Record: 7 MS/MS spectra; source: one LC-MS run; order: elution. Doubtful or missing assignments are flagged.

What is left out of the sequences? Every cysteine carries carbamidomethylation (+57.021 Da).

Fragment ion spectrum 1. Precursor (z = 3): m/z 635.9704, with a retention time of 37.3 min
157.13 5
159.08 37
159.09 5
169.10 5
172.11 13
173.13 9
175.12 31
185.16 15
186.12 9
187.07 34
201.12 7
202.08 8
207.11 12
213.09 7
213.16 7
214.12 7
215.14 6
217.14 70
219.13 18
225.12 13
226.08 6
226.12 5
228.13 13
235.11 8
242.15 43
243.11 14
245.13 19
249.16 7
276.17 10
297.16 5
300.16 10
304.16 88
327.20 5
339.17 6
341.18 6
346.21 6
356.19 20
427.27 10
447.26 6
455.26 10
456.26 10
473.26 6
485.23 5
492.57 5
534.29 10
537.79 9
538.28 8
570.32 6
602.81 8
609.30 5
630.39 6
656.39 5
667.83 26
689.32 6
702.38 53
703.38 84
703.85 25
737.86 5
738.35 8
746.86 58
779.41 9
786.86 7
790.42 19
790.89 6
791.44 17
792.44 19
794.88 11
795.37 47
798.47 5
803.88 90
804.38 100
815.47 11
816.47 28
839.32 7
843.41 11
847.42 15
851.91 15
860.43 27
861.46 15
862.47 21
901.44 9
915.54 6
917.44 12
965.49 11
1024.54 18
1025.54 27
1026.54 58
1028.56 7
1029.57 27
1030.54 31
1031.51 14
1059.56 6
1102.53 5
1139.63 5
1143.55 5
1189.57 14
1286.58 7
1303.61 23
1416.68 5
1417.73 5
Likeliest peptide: unknown

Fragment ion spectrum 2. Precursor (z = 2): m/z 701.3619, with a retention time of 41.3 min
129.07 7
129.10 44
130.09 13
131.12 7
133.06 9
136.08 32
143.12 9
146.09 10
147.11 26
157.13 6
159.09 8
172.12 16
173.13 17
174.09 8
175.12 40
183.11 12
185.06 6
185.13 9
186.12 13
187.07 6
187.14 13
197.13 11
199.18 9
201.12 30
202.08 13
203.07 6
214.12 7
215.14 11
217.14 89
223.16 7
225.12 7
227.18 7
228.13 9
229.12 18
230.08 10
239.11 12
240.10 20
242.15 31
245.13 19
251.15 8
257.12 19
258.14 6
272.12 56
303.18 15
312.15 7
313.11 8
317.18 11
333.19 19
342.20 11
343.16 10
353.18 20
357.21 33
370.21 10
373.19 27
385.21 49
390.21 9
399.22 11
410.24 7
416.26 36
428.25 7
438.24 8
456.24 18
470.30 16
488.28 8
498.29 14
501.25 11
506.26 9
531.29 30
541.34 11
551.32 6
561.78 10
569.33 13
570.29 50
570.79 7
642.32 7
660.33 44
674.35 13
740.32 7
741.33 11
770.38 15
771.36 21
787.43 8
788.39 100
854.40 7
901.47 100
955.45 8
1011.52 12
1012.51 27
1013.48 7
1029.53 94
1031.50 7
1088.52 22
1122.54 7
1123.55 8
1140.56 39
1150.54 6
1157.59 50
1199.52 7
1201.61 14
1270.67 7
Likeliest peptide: VTLGEN[Deamidated]IADNGGLK
How sure: 25%
Next best: none of these (confidence 75%)
Assignments:
- y1-H2O, 129.10
- y4-NH3, 357.21
- b2, 201.12
- y1, 147.11
- y11, 1088.52
- a2, 173.13
- y12, 1201.61
- y7, 674.35
- y1-NH3, 130.09
- b2-H2O, 183.11
- y8, 787.43
- y5, 488.28
- y10, 1031.50
- y10-H2O, 1013.48

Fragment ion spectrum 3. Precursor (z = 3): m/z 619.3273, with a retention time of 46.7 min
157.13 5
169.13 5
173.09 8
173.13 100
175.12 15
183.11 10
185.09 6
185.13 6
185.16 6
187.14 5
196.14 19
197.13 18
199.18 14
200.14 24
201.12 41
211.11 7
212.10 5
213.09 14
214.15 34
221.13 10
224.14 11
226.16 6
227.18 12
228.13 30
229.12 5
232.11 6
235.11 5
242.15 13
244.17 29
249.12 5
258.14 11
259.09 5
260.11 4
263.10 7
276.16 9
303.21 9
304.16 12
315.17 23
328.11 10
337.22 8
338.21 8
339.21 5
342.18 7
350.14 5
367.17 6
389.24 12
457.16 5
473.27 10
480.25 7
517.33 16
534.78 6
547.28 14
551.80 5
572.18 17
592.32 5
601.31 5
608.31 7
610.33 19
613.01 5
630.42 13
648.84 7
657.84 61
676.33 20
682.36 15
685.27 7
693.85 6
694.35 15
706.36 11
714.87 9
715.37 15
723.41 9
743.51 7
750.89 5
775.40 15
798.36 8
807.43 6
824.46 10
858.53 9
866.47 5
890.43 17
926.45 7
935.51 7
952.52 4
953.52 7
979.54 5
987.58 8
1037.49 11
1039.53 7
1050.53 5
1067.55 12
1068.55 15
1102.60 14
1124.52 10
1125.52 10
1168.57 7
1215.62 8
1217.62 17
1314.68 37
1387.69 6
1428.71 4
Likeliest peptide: SLNLNPDDEDIVK[Methyl]IEK
How sure: 30%
Next best: SLNLNPDDED[Methyl]IVKIEK (confidence 25%); none of these (confidence 45%)
Localization is not certain.
Assignments, assuming the first:
- a2, 173.13
- y11++, 657.84
- b2, 201.12
- y11, 1314.68
- b3, 315.17
- PDDED internal, 572.18
- y10, 1217.62
- y12++ isotope, 715.37
- y9, 1102.60
- y5, 630.42
- y3, 389.24
- y12-NH3++, 706.36
- y2-H2O, 258.14
- b2-H2O, 183.11
- PDD internal, 328.11
- y12++, 714.87
- y2, 276.16
- y7, 858.53
- y8, 987.58
- PDDEDI internal, 685.27
- y6, 743.51
- y11-H2O++, 648.84
- NLN internal, 342.18
- PDDE internal, 457.16
- y9++, 551.80
- y12, 1428.71

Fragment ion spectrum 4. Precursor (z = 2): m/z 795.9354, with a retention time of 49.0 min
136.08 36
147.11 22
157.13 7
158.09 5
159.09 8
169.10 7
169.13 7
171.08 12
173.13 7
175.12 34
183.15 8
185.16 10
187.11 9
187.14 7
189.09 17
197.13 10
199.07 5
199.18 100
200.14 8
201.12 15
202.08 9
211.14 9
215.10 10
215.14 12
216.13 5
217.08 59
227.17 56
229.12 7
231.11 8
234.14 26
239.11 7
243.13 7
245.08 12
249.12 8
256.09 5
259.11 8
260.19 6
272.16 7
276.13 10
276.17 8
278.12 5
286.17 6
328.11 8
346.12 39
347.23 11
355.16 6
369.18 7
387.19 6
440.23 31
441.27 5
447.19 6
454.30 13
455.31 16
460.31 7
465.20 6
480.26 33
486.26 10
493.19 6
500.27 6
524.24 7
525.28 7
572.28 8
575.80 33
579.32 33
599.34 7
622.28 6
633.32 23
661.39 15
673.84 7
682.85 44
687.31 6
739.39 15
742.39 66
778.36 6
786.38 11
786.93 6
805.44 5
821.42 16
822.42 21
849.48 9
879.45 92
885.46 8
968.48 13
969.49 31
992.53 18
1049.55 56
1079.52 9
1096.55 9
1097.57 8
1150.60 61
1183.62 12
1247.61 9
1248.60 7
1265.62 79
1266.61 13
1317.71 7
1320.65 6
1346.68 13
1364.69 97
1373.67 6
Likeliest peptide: no reliable match

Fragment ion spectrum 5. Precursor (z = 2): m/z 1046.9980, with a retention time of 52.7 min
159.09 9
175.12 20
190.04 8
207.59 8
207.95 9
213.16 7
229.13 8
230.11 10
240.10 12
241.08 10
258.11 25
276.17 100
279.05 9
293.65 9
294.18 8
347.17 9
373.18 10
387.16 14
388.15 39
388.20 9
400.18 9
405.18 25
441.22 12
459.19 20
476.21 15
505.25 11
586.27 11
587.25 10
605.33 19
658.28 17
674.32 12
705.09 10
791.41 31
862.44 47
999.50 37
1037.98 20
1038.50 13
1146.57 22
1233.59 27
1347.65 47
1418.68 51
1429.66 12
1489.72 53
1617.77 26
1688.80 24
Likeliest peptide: none found

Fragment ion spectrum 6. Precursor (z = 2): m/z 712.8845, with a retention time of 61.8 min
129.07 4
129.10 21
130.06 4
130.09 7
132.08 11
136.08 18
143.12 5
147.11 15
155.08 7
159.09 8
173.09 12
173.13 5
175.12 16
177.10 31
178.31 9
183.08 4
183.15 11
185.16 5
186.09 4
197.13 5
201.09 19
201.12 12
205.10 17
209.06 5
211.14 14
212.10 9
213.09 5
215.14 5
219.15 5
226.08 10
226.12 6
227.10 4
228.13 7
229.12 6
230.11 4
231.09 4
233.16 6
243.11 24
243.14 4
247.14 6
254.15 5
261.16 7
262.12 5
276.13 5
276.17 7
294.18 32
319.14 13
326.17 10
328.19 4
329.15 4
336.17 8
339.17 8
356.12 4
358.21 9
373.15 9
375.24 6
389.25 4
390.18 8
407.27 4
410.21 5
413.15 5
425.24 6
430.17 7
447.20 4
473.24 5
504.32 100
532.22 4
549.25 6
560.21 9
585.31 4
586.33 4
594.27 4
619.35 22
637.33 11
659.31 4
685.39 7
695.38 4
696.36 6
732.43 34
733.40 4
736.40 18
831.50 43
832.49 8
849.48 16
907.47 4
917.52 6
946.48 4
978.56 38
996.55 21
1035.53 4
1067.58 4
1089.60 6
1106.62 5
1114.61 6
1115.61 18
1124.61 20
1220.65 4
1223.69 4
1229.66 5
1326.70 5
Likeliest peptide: EAVGAFLVFDVTR via the M+1 peak
How sure: 99%
Next best: nothing close
Explained intensity: 19%
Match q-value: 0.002
Assignments:
- y8, 996.55
- y10, 1124.61
- b2, 201.09
- y6, 736.40
- y1, 175.12
- y7, 849.48
- a2, 173.09
- y5, 637.33
- y3-NH3, 358.21
- b4-H2O, 339.17
- y2, 276.17
- y3, 375.24
- y7++, 425.24
- b5-H2O, 410.21
- y10-H2O, 1106.62
- y4-NH3, 473.24
- y11, 1223.69
- y9, 1067.58
- b2-H2O, 183.08

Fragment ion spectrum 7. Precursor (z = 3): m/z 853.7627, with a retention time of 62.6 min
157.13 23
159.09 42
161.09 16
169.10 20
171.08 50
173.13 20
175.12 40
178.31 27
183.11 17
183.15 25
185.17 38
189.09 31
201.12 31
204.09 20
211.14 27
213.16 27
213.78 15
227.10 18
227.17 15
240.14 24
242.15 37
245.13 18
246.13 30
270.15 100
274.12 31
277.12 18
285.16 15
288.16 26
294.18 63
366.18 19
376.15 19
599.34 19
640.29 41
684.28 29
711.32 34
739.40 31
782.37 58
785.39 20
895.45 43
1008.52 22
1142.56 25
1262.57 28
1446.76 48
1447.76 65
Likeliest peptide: STVLCLDWHPNNLLLAAGSSDFK via the M+1 peak
How sure: 90%
Next best: nothing close
Explained intensity: 62%
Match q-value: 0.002
Assignments:
- b3-H2O, 270.15
- y14 isotope, 1447.76
- y2, 294.18
- y8, 782.37
- b2-H2O, 171.08
- y14, 1446.76
- y9, 895.45
- imm. W, 159.09
- y6, 640.29
- VL-CO internal, 185.17
- y7, 711.32
- LC internal, 274.12
- b2, 189.09
- TV internal, 201.12
- LC-CO internal, 246.13
- VL internal, 213.16
- b3, 288.16
- y10, 1008.52
- TV-CO internal, 173.13
- TV-H2O internal, 183.11
- a2, 161.09
- LL internal, 227.17

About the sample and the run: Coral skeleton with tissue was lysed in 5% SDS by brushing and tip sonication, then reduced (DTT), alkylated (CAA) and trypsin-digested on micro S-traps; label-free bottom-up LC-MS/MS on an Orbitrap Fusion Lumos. The sample: organism: Dichocoenia stokesii; material: coral nubbin (tissue with skeleton). enzyme=trypsin. Data acquired on Orbitrap Fusion Lumos.